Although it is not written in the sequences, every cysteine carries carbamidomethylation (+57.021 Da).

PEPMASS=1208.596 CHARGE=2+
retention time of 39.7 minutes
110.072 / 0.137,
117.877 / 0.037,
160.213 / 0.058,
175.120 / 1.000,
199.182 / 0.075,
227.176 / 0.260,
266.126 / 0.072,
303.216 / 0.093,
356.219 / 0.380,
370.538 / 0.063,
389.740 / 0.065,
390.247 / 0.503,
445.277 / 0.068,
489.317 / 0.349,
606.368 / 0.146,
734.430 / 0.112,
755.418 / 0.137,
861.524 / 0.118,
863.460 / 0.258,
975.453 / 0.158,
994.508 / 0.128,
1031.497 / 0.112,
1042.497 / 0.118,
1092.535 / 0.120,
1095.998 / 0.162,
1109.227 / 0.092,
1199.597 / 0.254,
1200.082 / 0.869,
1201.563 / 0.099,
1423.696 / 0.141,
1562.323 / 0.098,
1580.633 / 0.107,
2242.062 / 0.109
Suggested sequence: IIEIHQEMFNYNEHEVSKR
Certainty: 99%
Competing matches: none
Mods: none
Share of listed intensity explained: 75%
Protein: Pre-mRNA-processing factor 39 (PRPF39, Q86UA1)
Residues: 313-331
Protein's organism: Homo sapiens
Neutral mass: 2415.177 Da
Residues whose order the peaks leave open: I4-H5, F9-E13, H14-E15
Peak identities: 175.120 y1; 303.216 y2; 390.247 y3; 489.317 y4; 755.418 y6; 227.176 b2; 356.219 b3; 606.368 b5; 734.430 b6; 863.460 b7; 994.508 b8; 2242.062 b18; 199.182 a2; 1199.597 p-H2O^2+; 1200.082 p-NH3^2+; 266.126 internal HQ; 110.072 imm. H

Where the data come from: The sample analysed here came from Homo sapiens. Digestion protease: trypsin. Peptide fragmentation: HCD.